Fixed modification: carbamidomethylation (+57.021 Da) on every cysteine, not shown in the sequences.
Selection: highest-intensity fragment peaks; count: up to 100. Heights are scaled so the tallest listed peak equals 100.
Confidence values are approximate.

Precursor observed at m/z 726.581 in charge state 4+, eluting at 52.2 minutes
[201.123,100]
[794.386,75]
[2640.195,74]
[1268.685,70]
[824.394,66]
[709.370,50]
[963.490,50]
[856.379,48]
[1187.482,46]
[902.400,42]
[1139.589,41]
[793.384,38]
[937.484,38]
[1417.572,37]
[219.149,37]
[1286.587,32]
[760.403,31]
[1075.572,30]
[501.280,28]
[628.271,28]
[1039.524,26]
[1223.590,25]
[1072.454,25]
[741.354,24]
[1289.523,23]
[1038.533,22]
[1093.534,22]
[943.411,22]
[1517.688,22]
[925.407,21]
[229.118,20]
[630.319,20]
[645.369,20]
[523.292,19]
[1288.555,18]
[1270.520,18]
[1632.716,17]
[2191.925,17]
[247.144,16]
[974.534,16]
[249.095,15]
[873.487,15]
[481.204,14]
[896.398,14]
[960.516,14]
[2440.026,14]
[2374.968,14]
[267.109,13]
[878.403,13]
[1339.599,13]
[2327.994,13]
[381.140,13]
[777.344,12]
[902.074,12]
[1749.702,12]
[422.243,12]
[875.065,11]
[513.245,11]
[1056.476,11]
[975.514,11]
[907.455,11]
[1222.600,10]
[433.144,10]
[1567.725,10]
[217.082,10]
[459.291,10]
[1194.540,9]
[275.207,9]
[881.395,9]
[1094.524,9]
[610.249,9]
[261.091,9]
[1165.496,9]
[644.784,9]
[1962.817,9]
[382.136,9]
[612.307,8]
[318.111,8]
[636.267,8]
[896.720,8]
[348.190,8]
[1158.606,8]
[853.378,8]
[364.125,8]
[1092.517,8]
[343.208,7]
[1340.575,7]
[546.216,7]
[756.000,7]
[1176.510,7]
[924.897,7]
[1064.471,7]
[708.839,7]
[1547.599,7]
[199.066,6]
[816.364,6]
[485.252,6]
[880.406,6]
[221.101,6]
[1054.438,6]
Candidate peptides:
1. TVFVEHDLDSEDTEM[Oxidation]TTIDWTM[Oxidation]KK - 0.99
Mods: oxidation on M15 and oxidation on M22 | Explained intensity: 30% | Bonds covered: 14 of 23 | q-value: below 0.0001 | From protein: Elongation factor 3 (SMACR_03040, A0A8S8ZNZ7) | Organism: Sordaria macrospora | Neutral mass: 2902.295 Da | Order not fixed by the main ion series: T1-V2, V4-E5, H6-L8, D9-E11, D12-E14
Assigned peaks: 201.123 b(2); 275.207 y(2); 348.190 b(3); 364.125 int. EHD-H2O; 382.136 int. EHD; 422.243 y(3); 459.291 y(4)-CH4SO; 481.204 int. VEHD; 513.245 int. FVEH; 523.292 y(4); 645.369 y(5)-CH4SO; 709.370 y(5); 816.364 y(13)++; 824.394 y(6); 873.487 y(7)-CH4SO; 937.484 y(7); 974.534 y(8)-CH4SO; 1038.533 y(8); 1075.572 y(9)-CH4SO; 1139.589 y(9); 1286.587 y(10); 1567.725 y(13)-CH4SO; 1962.817 y(16); 2327.994 y(19); 2440.026 y(20)-NH3

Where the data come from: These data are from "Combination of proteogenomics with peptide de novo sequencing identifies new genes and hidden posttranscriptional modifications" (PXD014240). The sample was taken from Sordaria macrospora. Recorded for this sample: strain: R19027 (wild type); genotype: wild type; genome: PRJNA391581; material: mycelium; time: 7 days; medium: BMM liquid medium; method: trypsin digestion, pH 8. Proteins were proteolysed with trypsin.